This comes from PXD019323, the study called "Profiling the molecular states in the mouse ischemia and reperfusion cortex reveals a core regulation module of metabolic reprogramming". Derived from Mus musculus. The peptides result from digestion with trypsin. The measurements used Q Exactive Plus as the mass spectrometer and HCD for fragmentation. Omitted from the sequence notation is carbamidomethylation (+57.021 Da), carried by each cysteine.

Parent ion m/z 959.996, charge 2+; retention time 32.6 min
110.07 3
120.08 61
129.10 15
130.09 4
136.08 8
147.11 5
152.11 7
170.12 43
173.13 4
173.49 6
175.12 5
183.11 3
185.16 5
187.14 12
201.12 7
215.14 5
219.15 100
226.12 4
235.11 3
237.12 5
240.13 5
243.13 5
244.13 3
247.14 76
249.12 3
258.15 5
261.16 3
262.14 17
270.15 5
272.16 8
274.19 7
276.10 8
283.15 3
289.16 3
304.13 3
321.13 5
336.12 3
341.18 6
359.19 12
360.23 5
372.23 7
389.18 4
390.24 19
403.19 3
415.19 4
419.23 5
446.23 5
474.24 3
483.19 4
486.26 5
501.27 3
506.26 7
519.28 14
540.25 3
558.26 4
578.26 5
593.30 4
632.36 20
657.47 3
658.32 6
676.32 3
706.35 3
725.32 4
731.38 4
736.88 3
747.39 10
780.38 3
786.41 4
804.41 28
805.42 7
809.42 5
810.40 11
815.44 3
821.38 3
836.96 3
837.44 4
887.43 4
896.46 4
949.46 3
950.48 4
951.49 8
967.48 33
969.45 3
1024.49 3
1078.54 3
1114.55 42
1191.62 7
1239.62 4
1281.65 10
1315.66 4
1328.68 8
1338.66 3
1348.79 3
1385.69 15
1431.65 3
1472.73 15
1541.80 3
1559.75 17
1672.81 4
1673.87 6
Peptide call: FVLSSGK(hib)FYGDLEKDK
Reliability: 0.90
Lower-ranked matches: nothing close
Mods: hydroxyisobutyrylation on K7; Chemical formula: C89H135N19O28; Share of listed intensity explained: 69%; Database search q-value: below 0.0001; Species: Mus musculus; Residues the ladder does not order: F1-V2
Peak labels: 147.11 is y1 | 262.14 is y2 | 390.24 is y3 | 519.28 is y4 | 632.36 is y5 | 747.39 is y6 | 804.41 is y7 | 967.48 is y8 | 1114.55 is y9 | 1328.68 is y10 | 1385.69 is y11 | 1472.73 is y12 | 736.88 is y12++ | 1559.75 is y13 | 780.38 is y13++ | 247.14 is b2 | 360.23 is b3 | 129.10 is y1-H2O | 130.09 is y1-NH3 | 244.13 is y2-H2O | 372.23 is y3-H2O | 501.27 is y4-H2O | 786.41 is y7-H2O | 949.46 is y8-H2O | 219.15 is a2 | 951.49 is p-NH3++ | 173.13 is int. LS-CO | 183.11 is int. LS-H2O | 201.12 is int. LS | 215.14 is int. LE-CO | 240.13 is int. EK-H2O | 243.13 is int. LE | 258.15 is int. EK | 272.16 is int. GK(hib) | 336.12 is int. YGD | 341.18 is int. SGK(hib)-H2O | 359.19 is int. SGK(hib) | 415.19 is int. GDLE | 419.23 is int. GK(hib)F | 446.23 is int. SSGK(hib) | 483.19 is int. FYGD | 486.26 is int. DLEK | 506.26 is int. SGK(hib)F | 120.08 is F immonium | 136.08 is Y immonium